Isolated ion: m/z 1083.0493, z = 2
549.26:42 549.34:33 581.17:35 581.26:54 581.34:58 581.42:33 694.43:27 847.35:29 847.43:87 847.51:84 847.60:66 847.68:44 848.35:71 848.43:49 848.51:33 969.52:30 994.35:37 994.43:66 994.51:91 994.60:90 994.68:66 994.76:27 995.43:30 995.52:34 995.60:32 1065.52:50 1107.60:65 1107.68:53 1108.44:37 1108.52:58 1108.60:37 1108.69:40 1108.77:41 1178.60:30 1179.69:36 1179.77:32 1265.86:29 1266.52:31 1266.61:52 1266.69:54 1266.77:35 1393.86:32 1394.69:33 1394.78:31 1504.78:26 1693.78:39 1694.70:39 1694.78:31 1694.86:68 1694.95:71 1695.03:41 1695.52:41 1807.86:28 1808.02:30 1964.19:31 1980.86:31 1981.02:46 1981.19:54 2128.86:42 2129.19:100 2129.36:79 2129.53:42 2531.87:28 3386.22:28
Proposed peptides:
- IASSIGDQQSALFGQLC(cam)LEK | 90%
Formula: C93H153N25O32S
Monoisotopic mass: 2164.0834 Da
Precursor error: +0.3 ppm
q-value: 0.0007
Assignments:
* 994.51 = y8
* 847.43 = y7
* 1107.60 = y9
* 1981.19 = y18
* 549.26 = y4
* 1693.78 = y15
* 1694.70 = y15 13C
* 1394.69 = y12 13C
* 1393.86 = y12
* 1178.60 = y10
* 969.52 = b10-18
* 1265.86 = y11
* 1504.78 = y13-17

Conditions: Organisms in this study: Mycoplasmoides genitalium G37 and Mycoplasma mycoides subsp. capri str. GM12. Sample details: strain: JCVI-Syn3A; material: membrane-enriched cell fraction; genotype: synthetic minimal genome; medium: SP4 medium with 3 mg/mL maltose; time: stationary phase; extract: trypsin/Lys-C digest, C18 cleanup. Digested with trypsin. Analysis was carried out on LTQ Orbitrap Velos Pro. Expect fragment mass errors of up to 0.5 m/z.